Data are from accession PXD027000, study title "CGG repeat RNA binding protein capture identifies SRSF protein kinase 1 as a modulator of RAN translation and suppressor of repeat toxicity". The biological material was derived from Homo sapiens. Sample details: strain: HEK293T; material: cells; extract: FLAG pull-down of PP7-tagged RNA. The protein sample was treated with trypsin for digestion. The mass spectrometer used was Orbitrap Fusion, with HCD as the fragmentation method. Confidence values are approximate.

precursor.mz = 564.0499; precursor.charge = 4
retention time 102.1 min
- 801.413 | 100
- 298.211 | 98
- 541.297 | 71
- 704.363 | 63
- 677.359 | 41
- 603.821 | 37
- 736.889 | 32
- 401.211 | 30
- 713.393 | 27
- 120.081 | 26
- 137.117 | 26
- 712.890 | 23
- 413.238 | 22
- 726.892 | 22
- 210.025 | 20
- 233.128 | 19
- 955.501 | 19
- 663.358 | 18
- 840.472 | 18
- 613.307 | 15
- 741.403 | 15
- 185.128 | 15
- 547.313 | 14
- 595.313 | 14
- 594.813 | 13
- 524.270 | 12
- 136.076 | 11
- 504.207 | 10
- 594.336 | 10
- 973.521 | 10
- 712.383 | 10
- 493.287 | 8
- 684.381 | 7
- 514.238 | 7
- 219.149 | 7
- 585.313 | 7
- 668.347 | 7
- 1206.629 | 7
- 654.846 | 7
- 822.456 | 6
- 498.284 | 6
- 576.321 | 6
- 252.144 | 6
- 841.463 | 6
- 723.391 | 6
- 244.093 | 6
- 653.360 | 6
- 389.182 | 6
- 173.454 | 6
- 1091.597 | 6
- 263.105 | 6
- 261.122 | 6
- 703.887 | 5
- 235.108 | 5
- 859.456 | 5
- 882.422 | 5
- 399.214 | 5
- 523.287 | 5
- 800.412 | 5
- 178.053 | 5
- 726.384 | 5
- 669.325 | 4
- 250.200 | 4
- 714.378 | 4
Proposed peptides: {"K[+8.0142]INETFVDK[+8.0142]DFVPYQDIR[+10.0083]": "firm"}
Modified residues: a heavy SILAC label on K1, a heavy SILAC label on K9 and a heavy SILAC label on R18; Chemical formula: C84[13C]18H155N17[15N]8O31; Calculated mass: 2252.1688 Da; Mass error: +0.8 ppm; Matched intensity: 72%; Cleavages seen: 14 of 17; Taxon: Homo sapiens; Precursor neutral mass: 2252.170 Da
Fragment annotation: 120.081 = F immonium | 136.076 = Y immonium | 185.128 = y1 | 233.128 = int PY-28 | 235.108 = int DF-28 | 244.093 = int NE | 250.200 = b2 | 252.144 = int DK[+8.0142] | 261.122 = int PY | 263.105 = int DF | 298.211 = y2 | 389.182 = int PYQ | 399.214 = int K[+8.0142]DF | 401.211 = y6^2+ | 413.238 = y3 | 493.287 = b4 | 498.284 = int FVDK[+8.0142] | 504.207 = int PYQD | 514.238 = int DK[+8.0142]DF | 523.287 = y4-18 | 541.297 = y4 | 576.321 = b5-18 | 594.336 = b5 | 594.813 = b10-18^2+ | 595.313 = b10-17^2+ | 603.821 = b10^2+ | 668.347 = b11-18^2+ | 677.359 = b11^2+ | 704.363 = y5 | 723.391 = b6-18 | 726.892 = b12^2+ | 741.403 = b6 | 801.413 = y6 | 822.456 = b7-18 | 840.472 = b7 | 955.501 = b8 | 1206.629 = b10